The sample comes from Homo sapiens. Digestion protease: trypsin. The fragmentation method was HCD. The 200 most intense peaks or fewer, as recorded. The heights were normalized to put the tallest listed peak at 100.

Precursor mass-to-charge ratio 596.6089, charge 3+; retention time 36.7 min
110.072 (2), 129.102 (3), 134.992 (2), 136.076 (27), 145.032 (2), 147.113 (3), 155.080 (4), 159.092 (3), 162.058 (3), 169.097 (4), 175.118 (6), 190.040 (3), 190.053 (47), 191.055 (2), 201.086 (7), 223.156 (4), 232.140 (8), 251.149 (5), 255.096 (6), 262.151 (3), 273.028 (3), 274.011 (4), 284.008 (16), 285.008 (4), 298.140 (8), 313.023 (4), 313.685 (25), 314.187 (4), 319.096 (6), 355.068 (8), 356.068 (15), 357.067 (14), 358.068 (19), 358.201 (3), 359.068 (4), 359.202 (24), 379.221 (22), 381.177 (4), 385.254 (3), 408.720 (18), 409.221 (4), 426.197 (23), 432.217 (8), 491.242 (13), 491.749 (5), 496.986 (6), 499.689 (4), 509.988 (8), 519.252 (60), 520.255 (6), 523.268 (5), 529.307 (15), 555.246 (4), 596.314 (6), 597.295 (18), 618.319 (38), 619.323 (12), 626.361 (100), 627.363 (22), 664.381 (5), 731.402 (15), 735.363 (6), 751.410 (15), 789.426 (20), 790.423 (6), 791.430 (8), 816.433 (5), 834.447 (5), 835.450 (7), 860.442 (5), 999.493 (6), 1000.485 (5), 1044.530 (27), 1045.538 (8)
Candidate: (+42.01)-M(+15.99)EPAEQPSELVSAEGR
Reliability: confident, 99%
Runners-up: none
Mods: acetylation on the N-terminus and oxidation on M1; Molecular formula: C73H118N20O30S; Error: +0.3 ppm; Cleavages seen: 10 of 15; Precursor neutral mass: 1786.805 Da; Stretches of unproven order: P3-Q6, P7-S8, A13-E14
Matched peaks: 519.252 is y5, 190.053 is b1, 618.319 is y6, 1044.530 is y10, 426.197 is int. PAEQ, 731.402 is y7, 619.323 is y6 iso1, 232.140 is y2, 298.140 is int. EPA, 432.217 is y4, 1045.538 is y10 iso1, 319.096 is b2, 255.096 is b2-CH4SO, 175.118 is y1, 735.363 is y14 2+, 520.255 is y5 iso1, 860.442 is y8, 162.058 is a1, 191.055 is b1 iso1